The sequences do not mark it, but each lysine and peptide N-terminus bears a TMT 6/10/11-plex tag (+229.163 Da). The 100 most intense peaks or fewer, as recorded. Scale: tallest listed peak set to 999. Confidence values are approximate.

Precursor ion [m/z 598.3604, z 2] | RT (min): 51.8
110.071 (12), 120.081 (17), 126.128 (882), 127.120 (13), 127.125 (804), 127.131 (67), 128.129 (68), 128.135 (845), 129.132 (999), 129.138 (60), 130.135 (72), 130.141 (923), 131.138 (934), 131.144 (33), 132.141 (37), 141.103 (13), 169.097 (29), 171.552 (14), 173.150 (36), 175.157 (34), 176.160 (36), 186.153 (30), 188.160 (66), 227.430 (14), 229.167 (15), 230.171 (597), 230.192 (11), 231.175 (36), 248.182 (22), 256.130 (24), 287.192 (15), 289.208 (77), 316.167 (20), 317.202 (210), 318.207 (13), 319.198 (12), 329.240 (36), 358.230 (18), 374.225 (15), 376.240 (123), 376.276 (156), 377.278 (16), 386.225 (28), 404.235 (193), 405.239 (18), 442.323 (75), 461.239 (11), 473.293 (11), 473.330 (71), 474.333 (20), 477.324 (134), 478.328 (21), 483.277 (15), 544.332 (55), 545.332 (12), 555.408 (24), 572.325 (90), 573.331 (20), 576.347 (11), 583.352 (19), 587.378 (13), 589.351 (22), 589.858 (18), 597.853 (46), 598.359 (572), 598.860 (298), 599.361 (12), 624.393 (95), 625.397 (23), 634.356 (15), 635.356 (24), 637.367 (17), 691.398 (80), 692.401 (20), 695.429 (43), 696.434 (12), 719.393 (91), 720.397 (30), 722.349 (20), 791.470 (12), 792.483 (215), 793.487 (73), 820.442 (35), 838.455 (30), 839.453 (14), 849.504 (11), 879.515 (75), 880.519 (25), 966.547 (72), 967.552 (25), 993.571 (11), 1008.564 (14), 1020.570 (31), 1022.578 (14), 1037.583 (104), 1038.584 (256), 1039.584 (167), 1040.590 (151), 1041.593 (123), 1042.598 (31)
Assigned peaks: y1 +K (376.276) | y2 +T (477.324) | y3 +F (624.393) | y4 +A (695.429) | y5 +P (792.483) | y6 +S (879.515) | b1 +S (317.202) | b2 +S (404.235) | b4 +PA (572.325) | b5 +F (719.393) | b6 +T (820.442) | b2-H2O (386.225) | b3-H2O (483.277) | a1 (289.208) | a2 (376.240) | a3 (473.293) | a4 (544.332) | a5 (691.398) | parent-H2O++ (589.351) | parent++ (598.359) | int. PA-CO (141.103) | int. PA (169.097) | int. SPA (256.130) | int. PAF (316.167) | imm(F) (120.081) | intact tag (230.171) | reporter (126.128) | reporter (127.120) | reporter (127.125) | reporter (127.131) | reporter (128.129) | reporter (128.135) | reporter (129.132) | reporter (129.138) | reporter (130.135) | reporter (130.141) | reporter (131.138) | reporter (131.144) | reporter isotope (132.141) | intact tag isotope (231.175) | b1 isotope (318.207) | y1 isotope (377.278) | b2 isotope (405.239) | y2 isotope (478.328) | a4 isotope (545.332) | b4 isotope (573.331) | parent-H2O++ isotope (589.858) | parent++ isotope (598.860) | parent++ 2nd isotope (599.361) | y3 isotope (625.397) | a5 isotope (692.401) | y4 isotope (696.434) | b5 isotope (720.397) | y5 isotope (793.487) | y6 isotope (880.519)
Leading candidate: SSPAFTK [0.99]
Mods: only the fixed ones
Calculated monoisotopic mass: 1194.7014 Da
Precursor error: +4.0 ppm
Matched intensity: 84%
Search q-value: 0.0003
Source protein: Ubiquitin thioesterase OTU1 (YOD1, Q5VVQ6)
Residues: 129-135

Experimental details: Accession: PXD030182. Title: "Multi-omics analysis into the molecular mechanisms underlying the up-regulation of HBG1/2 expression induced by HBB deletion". Biological source: Homo sapiens. Conditions of this sample: strain: HUDEP2; material: cells; mixed conditions: wild type and HBB knockout. For digestion, trypsin was used. Data were collected with HCD fragmentation on LTQ Orbitrap.